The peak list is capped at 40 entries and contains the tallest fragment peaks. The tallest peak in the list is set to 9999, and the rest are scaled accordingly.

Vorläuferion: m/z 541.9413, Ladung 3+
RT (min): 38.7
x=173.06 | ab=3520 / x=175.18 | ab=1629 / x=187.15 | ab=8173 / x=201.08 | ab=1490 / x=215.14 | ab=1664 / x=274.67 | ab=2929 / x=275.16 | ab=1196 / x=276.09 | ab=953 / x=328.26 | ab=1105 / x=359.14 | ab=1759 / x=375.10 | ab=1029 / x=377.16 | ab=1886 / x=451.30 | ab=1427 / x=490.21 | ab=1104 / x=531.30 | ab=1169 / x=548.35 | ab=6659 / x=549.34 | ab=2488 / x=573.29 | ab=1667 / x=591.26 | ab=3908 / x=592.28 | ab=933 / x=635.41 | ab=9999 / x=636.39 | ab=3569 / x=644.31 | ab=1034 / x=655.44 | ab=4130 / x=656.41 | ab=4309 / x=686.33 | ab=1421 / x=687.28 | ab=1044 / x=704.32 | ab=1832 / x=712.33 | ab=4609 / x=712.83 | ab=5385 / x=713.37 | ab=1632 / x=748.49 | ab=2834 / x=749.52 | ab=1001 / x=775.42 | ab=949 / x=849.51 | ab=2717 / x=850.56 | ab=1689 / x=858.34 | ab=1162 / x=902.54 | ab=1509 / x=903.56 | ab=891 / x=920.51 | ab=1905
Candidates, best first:
1. DVC[Carbamidomethyl]DTIATISPYIR [secure, 99%]
Mass error: +2.9 ppm
Cleavages seen: 11 of 13
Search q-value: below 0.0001
Protein's organism: Nitrosopumilus maritimus
Precursor neutral mass: 1622.802 Da
Explained peaks:
y1	175.18
y3	451.30
y4	548.35
y4 2+	274.67
y5	635.41
y6	748.49
y7	849.51
y8	920.51
b2	215.14
b3	375.10
b4	490.21
b5	591.26
b6	704.32
b7	775.42
y4-NH3	531.30
y8-H2O	902.54
b5-H2O	573.29
b6-H2O	686.33
a2	187.15
y4 13C	549.34
b5 13C	592.28
y5 13C	636.39
y6 13C	749.52
y7 13C	850.56
y8-H2O 13C	903.56

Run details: The sample analysed here came from Nitrosopumilus maritimus SCM1. The sample: strain: SCM1; material: whole cells; medium: trace metal clean medium with 1 mM ammonia. Digestion of the proteins employed trypsin. Instrument for these spectra: Orbitrap Fusion. Fragment masses are of low resolution, good to about 0.5 m/z.